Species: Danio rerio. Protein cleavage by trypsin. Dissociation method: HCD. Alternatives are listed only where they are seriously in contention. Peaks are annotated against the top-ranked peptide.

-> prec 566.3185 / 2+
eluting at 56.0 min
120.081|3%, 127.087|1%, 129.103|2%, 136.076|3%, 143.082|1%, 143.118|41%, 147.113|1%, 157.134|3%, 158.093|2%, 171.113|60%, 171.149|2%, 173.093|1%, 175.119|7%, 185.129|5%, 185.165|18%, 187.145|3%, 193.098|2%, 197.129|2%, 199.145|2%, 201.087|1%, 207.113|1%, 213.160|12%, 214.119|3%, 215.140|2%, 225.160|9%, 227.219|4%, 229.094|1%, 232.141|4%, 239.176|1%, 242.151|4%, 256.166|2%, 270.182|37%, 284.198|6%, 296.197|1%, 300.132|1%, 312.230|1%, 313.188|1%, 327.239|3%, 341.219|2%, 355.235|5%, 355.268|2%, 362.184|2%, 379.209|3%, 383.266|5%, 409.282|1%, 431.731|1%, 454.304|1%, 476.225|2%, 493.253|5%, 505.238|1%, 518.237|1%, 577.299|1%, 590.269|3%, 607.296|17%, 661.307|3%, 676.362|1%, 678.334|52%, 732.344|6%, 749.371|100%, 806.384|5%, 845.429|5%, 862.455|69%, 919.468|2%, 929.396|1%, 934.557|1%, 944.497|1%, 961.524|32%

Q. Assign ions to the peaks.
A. 175.119 is y1 +R | 232.141 is y2 +G | 379.209 is y3 +F | 493.253 is y4 +N | 607.296 is y5 +N | 678.334 is y6 +A | 749.371 is y7 +A | 862.455 is y8 +L | 431.731 is y8 2+ | 961.524 is y9 +V | 171.113 is b2 +AV | 270.182 is b3 +V | 383.266 is b4 +L | 454.304 is b5 +A | 158.093 is y1-NH3 | 362.184 is y3-NH3 | 476.225 is y4-NH3 | 590.269 is y5-NH3 | 661.307 is y6-NH3 | 732.344 is y7-NH3 | 845.429 is y8-NH3 | 944.497 is y9-NH3 | 143.118 is a2 | 355.268 is a4 | 143.082 is internal-AA | 157.134 is internal-LA-CO | 171.149 is internal-VV-CO | 185.129 is internal-LA | 185.165 is internal-VL-CO | 199.145 is internal-VV | 213.160 is internal-VL | 229.094 is internal-NN | 256.166 is internal-LAA | 284.198 is internal-VLA | 300.132 is internal-ANN | 312.230 is internal-VVL | 355.235 is internal-VLAA | 120.081 is immonium F

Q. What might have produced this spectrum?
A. AVVLAANNFGR
Est. probability: 99%

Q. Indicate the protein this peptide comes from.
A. NAD(P) transhydrogenase, mitochondrial isoform X1 (nnt, A0AC58I8H8), residues 199 to 209.

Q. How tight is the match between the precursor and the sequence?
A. Calculated m/z 566.3171 implies an error of +2.5 ppm.